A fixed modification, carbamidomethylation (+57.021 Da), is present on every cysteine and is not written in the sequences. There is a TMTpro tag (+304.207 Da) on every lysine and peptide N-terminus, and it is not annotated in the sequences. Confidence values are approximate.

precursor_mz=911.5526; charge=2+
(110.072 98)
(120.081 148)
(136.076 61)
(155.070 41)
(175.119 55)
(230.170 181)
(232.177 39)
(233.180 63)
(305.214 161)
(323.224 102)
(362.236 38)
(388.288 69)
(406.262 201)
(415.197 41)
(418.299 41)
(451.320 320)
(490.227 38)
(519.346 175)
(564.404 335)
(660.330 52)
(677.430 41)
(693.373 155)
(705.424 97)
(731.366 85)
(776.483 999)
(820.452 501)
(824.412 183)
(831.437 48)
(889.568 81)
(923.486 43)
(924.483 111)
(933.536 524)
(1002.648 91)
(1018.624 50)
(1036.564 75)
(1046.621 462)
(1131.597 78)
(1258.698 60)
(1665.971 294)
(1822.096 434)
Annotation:
451.320  y1
564.404  y2
776.483  y4
889.568  y5
1002.648  y6
406.262  b1
519.346  b2
705.424  b3
820.452  b4
933.536  b5
1046.621  b6
1258.698  b8
677.430  a3
1018.624  a6
1822.096  p
415.197  internal LWD
305.214  intact tag
Peptide candidates:
1. TLWDLIPDLK (very strong)
Modified residues: only the fixed ones
Cleavages seen: 8 of 9
From protein: Leucine-rich PPR motif-containing protein, mitochondrial (LRPPRC, A0A9F2NB06)
Residues: 1285-1294
Taxon: Python bivittatus
Order not fixed by the main ion series: P7-D8

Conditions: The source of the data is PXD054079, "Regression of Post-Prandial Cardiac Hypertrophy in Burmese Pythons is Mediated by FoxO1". Sample origin: Python bivittatus. Recorded for this sample: material: heart ventricle tissue; mixed: pooled feeding timepoints (TMT multiplex). Peptides were produced with trypsin as the protease. The spectra were recorded on Q Exactive HF-X. Processing: isotope clusters collapsed and converted to charge 1; other peaks left as measured.